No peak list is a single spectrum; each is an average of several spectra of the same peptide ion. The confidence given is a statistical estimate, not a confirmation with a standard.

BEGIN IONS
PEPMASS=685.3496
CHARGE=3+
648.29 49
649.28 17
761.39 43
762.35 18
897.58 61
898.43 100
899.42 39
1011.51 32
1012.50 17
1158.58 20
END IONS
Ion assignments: y6+ = 648.29, y7+ +I = 761.39, y8+ +H = 898.43, y9+ +I = 1011.51, y10+ +F = 1158.58, y16++ = 897.58, y6+ M+1 = 649.28, y7+ M+1 = 762.35, y8+ M+1 = 899.42, y9+ M+1 = 1012.50
Peptide call: IFASFNDTFIHITDLSGR
Estimated confidence: probable
Modifications: none
Chemical formula: C94H140N24O28
Calculated monoisotopic mass: 2053.0269 Da
Stretches of unproven order: I1-F2, A3-T8, T13-R18

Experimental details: The sample was taken from Zea mays. The peptide ions were fragmented by HCD. Low-resolution MS/MS; allow 0.5 m/z on fragment masses.